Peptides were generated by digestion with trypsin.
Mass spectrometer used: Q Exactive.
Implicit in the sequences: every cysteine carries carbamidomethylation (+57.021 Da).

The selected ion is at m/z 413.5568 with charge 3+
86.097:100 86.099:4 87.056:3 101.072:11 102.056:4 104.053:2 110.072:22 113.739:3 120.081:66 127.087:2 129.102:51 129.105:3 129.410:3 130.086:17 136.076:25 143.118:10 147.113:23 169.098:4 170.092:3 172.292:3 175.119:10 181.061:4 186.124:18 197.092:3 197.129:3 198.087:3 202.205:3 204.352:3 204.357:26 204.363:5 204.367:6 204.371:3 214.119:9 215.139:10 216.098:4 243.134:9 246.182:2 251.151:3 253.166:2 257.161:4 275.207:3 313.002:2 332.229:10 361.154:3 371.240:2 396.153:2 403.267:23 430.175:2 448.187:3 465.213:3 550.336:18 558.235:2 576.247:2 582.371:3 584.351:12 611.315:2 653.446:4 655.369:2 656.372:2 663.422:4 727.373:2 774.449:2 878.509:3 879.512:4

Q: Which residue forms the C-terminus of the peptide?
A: Residue: lysine (K).

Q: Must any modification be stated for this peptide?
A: Yes, as follows: oxidation on M3.

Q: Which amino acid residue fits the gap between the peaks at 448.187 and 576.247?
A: The step is 128.060; glutamine (Q) has residue mass 128.059 and matches it.

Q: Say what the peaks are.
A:
mz,ion
147.11,y1
275.21,y2
332.23,y3
403.27,y4
550.34,y5
663.42,y6
878.51,y8
214.12,b2
361.15,b3
448.19,b4
576.25,b5
129.10,y1-H2O
130.09,y1-NH3
774.45,y7-NH3
197.09,b2-NH3
430.18,b4-H2O
558.24,b5-H2O
186.12,a2
198.09,SQ-H2O internal
216.10,SQ internal
257.16,AGK internal
86.10,immonium L/I
87.06,immonium N
101.07,immonium Q
104.05,immonium M
120.08,immonium F

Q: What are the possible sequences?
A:
- VNM[Oxidation]SQLFAGKK (confidence 0.99)

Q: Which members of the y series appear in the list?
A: y1, y2, y3, y4, y5, y6 and y8.

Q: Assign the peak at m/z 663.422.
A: The peak at m/z 663.422 comes from y6, that is, the last 6 residues (LFAGKK), charge 1+.